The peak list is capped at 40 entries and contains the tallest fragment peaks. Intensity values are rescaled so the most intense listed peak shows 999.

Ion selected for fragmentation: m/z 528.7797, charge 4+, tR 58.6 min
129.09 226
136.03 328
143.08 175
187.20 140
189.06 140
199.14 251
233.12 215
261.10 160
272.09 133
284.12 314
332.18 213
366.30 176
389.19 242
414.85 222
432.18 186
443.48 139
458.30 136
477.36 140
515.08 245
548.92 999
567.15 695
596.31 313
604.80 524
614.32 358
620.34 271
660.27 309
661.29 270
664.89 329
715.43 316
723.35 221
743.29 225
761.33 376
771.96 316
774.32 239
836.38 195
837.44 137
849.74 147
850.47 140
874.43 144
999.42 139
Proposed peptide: RTSSLDTLAAPYLAGHWPR (prob. 0.99)
Mods: none | Calculated monoisotopic mass: 2111.0912 Da | Precursor mass error: -0.7 ppm | Explained intensity: 40% | Backbone bonds with an ion: 10 of 18 | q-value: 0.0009 | Protein's organism: Mus musculus
Fragment ions: a1 (129.09), imm. Y (136.03), y2 (272.09), y9^3 (366.30), b4 (432.18), y3 (458.30), y9^2 (548.92), b17^3 (614.32), b6 (660.27), y6 (723.35), b7-H2O (743.29), b7 (761.33), y7 (836.38), b8 (874.43), y8 (999.42)

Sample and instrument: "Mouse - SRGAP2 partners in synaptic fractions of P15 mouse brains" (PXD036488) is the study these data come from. Source species: Mus musculus. The sample: strain: Swiss; material: brain synaptic membrane fraction; time: postnatal day 15; extract: co-immunoprecipitation, on-bead tryptic digest. Enzyme used for proteolysis: trypsin. How were the spectra acquired? On Orbitrap Fusion, using HCD. Fragment tolerance: 0.5 m/z.